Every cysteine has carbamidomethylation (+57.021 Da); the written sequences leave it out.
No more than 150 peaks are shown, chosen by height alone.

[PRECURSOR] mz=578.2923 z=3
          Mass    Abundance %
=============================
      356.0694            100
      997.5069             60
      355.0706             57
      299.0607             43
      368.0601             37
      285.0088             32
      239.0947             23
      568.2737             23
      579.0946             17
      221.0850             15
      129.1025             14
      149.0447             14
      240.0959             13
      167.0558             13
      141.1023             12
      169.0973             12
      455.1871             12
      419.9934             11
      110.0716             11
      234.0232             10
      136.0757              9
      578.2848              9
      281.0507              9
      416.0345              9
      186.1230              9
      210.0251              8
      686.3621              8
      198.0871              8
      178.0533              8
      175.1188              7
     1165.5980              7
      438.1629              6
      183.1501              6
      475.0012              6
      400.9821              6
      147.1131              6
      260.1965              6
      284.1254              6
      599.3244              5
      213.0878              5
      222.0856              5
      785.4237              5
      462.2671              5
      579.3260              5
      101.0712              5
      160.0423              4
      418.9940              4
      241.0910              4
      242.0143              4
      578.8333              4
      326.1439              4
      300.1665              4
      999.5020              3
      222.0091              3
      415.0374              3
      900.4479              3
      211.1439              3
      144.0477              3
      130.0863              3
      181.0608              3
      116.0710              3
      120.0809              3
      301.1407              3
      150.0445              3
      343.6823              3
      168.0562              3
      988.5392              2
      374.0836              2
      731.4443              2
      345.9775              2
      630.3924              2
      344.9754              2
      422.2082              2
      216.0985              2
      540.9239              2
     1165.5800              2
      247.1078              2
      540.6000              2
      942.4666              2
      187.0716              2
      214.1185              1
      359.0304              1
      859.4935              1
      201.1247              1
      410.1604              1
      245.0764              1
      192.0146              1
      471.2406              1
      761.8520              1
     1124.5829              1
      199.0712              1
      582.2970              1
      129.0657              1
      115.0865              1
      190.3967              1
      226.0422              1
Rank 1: LPADGNPAPDVSHSTVR, confident
Formula: C73H117N23O26
Precursor error: +0.6 ppm
Intensity explained: 19%
Backbone bonds with an ion: 10 of 16
Order not shown by the fragments: A3-N6, P7-A8, S14-V16
Fragment matches: 110.0716 -> imm(H), 175.1188 -> y1, 183.1501 -> a2, 211.1439 -> b2, 300.1665 -> y5²⁺, 343.6823 -> y6²⁺, 462.2671 -> y4, 540.6000 -> y16³⁺, 568.2737 -> b6, 582.2970 -> y5-NH3, 599.3244 -> y5, 686.3621 -> y6, 785.4237 -> y7, 900.4479 -> y8, 997.5069 -> y9, 1165.5980 -> y11

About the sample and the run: Cleaved with trypsin. Which instrument? Orbitrap Fusion. These are deconvoluted peaks, so an ion of higher charge, the precursor included, can appear at its 1+ m/z.